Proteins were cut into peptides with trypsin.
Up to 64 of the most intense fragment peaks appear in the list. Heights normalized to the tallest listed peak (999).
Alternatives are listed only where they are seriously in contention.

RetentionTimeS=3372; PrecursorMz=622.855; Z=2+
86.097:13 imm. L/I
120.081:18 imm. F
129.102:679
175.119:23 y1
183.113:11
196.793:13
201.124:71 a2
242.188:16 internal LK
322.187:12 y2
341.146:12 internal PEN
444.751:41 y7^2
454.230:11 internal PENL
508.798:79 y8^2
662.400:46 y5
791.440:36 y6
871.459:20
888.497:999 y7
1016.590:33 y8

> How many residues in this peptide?
The peptide has 10 residues.

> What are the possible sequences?
DLKPENLLFR
Confidence in the match: 99%